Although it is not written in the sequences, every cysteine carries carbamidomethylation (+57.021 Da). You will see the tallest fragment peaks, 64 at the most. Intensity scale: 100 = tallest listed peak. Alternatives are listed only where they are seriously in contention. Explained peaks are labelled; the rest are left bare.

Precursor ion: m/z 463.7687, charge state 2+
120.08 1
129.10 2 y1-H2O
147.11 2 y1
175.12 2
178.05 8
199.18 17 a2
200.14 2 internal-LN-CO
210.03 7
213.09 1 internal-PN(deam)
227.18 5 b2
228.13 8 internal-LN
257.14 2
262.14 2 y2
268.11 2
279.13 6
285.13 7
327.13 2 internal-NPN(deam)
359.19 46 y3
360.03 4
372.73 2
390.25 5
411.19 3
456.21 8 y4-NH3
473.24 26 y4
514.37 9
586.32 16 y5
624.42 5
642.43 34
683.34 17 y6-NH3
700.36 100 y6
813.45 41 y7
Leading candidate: LLNINPN(deam)K
Certainty: 99%
PTMs: deamidation on N7
Chemical formula: C41H71N11O13
Monoisotopic mass: 925.5233 Da
Share of listed intensity explained: 76%
Protein: Lysosome-associated membrane glycoprotein 1 (LAMP1, P11279)
Residues whose order the peaks leave open: none

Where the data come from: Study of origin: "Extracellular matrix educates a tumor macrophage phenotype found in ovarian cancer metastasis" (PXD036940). The sample was prepared from Homo sapiens. Experimental condition: clinical group: ovarian cancer metastasis; extract: ECM enrichment, urea solubilization, trypsin digest. The sample was digested using trypsin. Instrument: Q Exactive.